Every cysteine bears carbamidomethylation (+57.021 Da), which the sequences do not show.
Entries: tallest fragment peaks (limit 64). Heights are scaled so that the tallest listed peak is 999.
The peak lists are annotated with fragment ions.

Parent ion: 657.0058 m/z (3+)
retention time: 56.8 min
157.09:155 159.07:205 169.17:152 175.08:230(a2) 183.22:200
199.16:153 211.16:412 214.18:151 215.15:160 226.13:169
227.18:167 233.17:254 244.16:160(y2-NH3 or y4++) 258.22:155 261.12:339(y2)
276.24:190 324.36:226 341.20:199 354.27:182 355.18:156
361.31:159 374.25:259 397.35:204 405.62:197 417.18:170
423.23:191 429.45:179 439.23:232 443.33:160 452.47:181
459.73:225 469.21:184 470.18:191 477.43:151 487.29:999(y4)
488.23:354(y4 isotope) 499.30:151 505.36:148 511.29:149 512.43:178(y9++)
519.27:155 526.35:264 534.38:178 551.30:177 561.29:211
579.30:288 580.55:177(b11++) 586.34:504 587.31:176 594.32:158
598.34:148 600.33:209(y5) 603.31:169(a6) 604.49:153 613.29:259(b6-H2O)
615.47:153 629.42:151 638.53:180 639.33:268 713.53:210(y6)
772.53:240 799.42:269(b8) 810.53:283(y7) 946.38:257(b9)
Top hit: DSENKGPAFVNPLIPENK (90%)
Mods: none
Precursor mass error: +0.2 ppm
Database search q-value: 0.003
Protein match: Acyl-coenzyme A thioesterase 9, mitochondrial (Acot9, Q9R0X4)
Protein positions: 207-224
Taxon: Mus musculus
Order not shown by the fragments: D1-A8, V10-N11, P15-E16, N17-K18

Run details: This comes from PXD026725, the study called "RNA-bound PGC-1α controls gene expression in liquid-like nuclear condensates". The sample comes from Mus musculus. The digesting enzyme was trypsin. Fragment tolerance: 0.5 m/z.